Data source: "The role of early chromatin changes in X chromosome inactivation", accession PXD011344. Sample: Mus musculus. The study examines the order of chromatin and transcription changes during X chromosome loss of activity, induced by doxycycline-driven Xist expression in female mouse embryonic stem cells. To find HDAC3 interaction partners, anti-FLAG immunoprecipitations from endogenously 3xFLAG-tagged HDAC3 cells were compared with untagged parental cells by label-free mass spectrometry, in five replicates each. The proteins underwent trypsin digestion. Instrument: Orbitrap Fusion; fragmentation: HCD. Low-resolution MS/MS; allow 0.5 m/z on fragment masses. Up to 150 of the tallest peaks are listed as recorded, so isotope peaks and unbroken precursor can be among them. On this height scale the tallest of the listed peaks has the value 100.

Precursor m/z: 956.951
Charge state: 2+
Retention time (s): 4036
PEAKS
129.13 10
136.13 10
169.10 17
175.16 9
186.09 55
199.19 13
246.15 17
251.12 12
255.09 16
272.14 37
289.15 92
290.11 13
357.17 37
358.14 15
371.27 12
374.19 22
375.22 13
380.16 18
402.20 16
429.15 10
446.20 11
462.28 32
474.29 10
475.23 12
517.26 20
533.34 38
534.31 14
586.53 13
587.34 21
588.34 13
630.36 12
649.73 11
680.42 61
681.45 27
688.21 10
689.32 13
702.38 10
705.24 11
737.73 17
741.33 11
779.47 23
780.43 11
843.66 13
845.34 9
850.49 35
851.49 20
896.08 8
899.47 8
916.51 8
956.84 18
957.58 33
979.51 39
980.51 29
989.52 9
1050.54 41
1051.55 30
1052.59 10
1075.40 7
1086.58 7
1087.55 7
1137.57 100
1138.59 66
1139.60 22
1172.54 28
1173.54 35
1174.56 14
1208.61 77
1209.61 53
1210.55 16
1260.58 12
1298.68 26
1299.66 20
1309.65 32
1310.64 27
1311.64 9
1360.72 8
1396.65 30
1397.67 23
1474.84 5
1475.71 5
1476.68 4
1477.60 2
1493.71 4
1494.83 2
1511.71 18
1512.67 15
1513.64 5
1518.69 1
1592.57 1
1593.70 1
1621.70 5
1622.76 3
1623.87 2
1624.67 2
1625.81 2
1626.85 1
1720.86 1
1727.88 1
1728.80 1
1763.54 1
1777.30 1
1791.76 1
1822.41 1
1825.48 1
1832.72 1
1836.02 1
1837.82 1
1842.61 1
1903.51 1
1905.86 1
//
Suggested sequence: ANCIDSTASAEAVFASEVK - confident, 99%
Elemental formula: C80H129N21O31S
Calculated mass: 1911.8884 Da
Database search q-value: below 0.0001
Protein: rRNA 2'-O-methyltransferase fibrillarin (Fbl, P35550)
Measured neutral mass: 1911.887 Da
Residues whose order the peaks leave open: A1-N2, V18-K19
Peak labels: [(129.13, "y_1-18"), (169.10, "b_2-17"), (186.09, "b_2"), (246.15, "y_2"), (272.14, "b_3-17"), (289.15, "b_3"), (357.17, "y_3-18"), (374.19, "a_4"), (375.22, "y_3"), (402.20, "b_4"), (462.28, "y_4"), (517.26, "b_5"), (533.34, "y_5"), (534.31, "y_5 iso1"), (587.34, "b_6-17"), (680.42, "y_6"), (681.45, "y_6 iso1"), (688.21, "b_7-17"), (705.24, "b_7"), (779.47, "y_7"), (780.43, "y_7 iso1"), (845.34, "b_9-18"), (850.49, "y_8"), (851.49, "y_8 iso1"), (979.51, "y_9"), (980.51, "y_9 iso1"), (1050.54, "y_10"), (1051.55, "y_10 iso1"), (1137.57, "y_11"), (1138.59, "y_11 iso1"), (1208.61, "y_12"), (1209.61, "y_12 iso1"), (1309.65, "y_13"), (1310.64, "y_13 iso1"), (1396.65, "y_14"), (1397.67, "y_14 iso1"), (1493.71, "y_15-18"), (1494.83, "y_15-18 iso1"), (1511.71, "y_15"), (1512.67, "y_15 iso1")]